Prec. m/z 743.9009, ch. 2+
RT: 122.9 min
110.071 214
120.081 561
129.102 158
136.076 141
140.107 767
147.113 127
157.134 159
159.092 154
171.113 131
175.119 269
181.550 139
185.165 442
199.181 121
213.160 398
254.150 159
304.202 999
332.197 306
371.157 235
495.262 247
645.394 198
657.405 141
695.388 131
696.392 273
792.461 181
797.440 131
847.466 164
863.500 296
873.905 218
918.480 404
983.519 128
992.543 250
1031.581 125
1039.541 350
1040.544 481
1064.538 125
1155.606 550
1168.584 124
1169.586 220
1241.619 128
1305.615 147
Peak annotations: {"304.202": "a2", "120.081": "F immonium", "1155.606": "y9", "332.197": "b2", "863.500": "y7", "992.543": "y8", "495.262": "b3", "645.394": "y5", "792.461": "y6", "157.134": "a1", "129.102": "y1-H2O", "136.076": "Y immonium", "147.113": "y1"}
Best match: K[Propionyl]FYEAFSK[Propionyl]NLK, very likely
PTMs: propionylation on K1 and propionylation on K8; Precursor mass error: +0.3 ppm; Explained intensity: 40%; Cleavages seen: 6 of 10; Protein's organism: Homo sapiens; Measured neutral mass: 1485.787 Da

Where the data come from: The study covers Escherichia coli and Homo sapiens. Experimental condition: strain: A549; material: cells; treatment: 4% formaldehyde fixation; dose: 1 mM labeling reagent; time: 30 min labeling; medium: Ham's F-12K with 10% FBS. The digesting enzyme was trypsin. How were the spectra acquired? On Orbitrap Eclipse, using HCD.